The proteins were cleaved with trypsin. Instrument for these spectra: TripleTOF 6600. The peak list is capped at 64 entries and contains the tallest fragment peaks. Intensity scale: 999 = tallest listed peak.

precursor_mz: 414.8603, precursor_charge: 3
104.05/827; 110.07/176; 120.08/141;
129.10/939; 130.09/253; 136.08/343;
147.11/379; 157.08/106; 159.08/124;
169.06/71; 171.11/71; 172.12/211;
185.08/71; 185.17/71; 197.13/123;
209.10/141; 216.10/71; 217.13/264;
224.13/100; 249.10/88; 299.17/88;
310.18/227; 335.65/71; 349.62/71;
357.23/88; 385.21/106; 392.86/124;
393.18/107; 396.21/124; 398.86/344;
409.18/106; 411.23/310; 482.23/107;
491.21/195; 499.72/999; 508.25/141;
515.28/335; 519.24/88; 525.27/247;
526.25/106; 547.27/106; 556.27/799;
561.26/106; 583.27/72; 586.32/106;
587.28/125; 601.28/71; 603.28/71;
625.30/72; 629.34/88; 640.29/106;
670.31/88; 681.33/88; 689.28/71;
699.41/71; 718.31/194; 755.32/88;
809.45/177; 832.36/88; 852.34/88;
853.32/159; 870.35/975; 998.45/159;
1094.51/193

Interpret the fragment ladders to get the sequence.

Charge 3+ and m/z 414.8603 put the neutral mass of the precursor at 1241.559 Da.

y ions in order from the C-terminus, measured from water plus a proton (19.018):
y1 147.11: +128.09 = K
y2 310.18: +163.07 = Y
y3 411.23: +101.05 = T
y4 525.27: +114.04 = N
y5 640.29: +115.02 = D
y6 755.32: +115.03 = D
y7 870.35: +115.03 = D
y8 998.45: +128.10 = K
Last y -> MH+ (whole peptide): 244.12 = maybe F + P, or L/I + M; order not shown

Beginning at a proton (1.007), read the b ions from the N-terminus:
b(n) 603.28: +602.27 = an unassigned stretch
b(n) 718.31: +115.03 = D
b(n) 832.36: +114.05 = N
What remains between the final b ion and the whole peptide (MH+, less water)? 392.20 = an unassigned stretch

Putting the steps together: [244.12 Da]KDDDNTYK. This is not a full sequence.

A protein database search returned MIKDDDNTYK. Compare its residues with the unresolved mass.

Gap 244.12 -> MI (244.125)
Its calculated mass is 1241.560 Da, and the precursor gives 1241.559.

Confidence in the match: 0.99
Fragment annotation: {"y1": 147.11, "y2": 310.18, "y3": 411.23, "y4": 525.27, "y5": 640.29, "y6": 755.32, "y7": 870.35, "y8": 998.45, "y8^2+": 499.72, "y9^2+": 556.27, "b5": 603.28, "b6": 718.31, "b7": 832.36, "y1-H2O": 129.10, "y1-NH3": 130.09, "y7-H2O": 852.34, "y7-NH3": 853.32, "y8-NH3^2+": 491.21, "y9-NH3": 1094.51, "y9-H2O^2+": 547.27, "a2": 217.13, "precursor-NH3^3+": 409.18, "NT internal": 216.10, "Imm-M": 104.05, "Imm-Y": 136.08}